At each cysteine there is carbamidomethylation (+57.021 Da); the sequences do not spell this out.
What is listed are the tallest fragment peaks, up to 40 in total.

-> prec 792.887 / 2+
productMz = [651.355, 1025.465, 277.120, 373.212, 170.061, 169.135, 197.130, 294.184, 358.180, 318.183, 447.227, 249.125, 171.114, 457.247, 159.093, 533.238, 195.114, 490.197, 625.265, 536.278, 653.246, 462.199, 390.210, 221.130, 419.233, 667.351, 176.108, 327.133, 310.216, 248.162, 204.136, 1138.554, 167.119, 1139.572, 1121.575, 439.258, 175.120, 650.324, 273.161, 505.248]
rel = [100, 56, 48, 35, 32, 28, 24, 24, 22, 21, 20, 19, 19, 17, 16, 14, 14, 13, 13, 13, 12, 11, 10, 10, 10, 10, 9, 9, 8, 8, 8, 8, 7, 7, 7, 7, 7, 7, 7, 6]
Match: AVFEIPDNYYPEK
Reliability: confident
Next best: -
Mods: none
Elemental formula: C75H105N15O23
Calculated monoisotopic mass: 1583.7508 Da
Share of listed intensity explained: 28%
Neutral mass: 1583.759 Da
Order not shown by the fragments: A1-V2, P6-Y9, P11-K13
Peak annotations:
* 171.114 = b2
* 318.183 = b3
* 327.133 = internal-PDN
* 373.212 = y3
* 419.233 = a4
* 447.227 = b4
* 490.197 = internal-PDNY
* 536.278 = y4
* 1025.465 = y8
* 1138.554 = y9

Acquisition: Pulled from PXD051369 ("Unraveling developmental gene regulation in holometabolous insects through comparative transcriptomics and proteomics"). The sample was taken from Bombyx mori. Recorded for this sample: material: whole animal; time: egg, freshly laid (white); stage: egg. Enzymatic digestion was performed using trypsin. Spectra were acquired by HCD fragmentation; the instrument was Orbitrap Exploris 480.